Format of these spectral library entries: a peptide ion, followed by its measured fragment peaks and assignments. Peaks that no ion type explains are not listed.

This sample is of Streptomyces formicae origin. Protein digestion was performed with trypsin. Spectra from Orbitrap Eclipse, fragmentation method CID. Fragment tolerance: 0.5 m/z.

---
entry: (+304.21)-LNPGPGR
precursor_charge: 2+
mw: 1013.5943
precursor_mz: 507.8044
m_z: [498.77, 532.36, 483.27, 418.19, 686.35, 466.19, 597.29, 840.47, 312.12, 390.24]
i: [1000, 839, 566, 324, 321, 288, 231, 192, 132, 64]
annotation: ["p-18^2", "b2", "y5", "b1", "b4", "y5-17", "y6", "b6", "y3-17", "a1"]
Confidence: firm, 98%

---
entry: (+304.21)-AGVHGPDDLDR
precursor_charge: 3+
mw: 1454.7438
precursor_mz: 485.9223
m_z: [532.34, 787.40, 335.16, 641.34, 363.68, 730.32, 527.27, 462.65, 403.16, 479.88, 788.27, 669.39, 175.11, 469.71, 533.28, 394.14, 518.29, 504.37, 731.24, 433.21, 365.61, 633.29]
i: [1000, 949, 784, 581, 481, 465, 435, 430, 238, 221, 207, 182, 174, 171, 163, 142, 142, 83, 71, 65, 64, 46]
annotation: ["b3", "y7", "b4^2", "b10^2", "b5^2", "y6", "b8^2", "y8^2", "y3", "p-18^3", "y7+i", "b4", "y1", "b7^2", "b3+i", "y7^2", "y4", "a3", "y6+i", "b2", "y6^2", "y5"]
Confidence: firm, 99%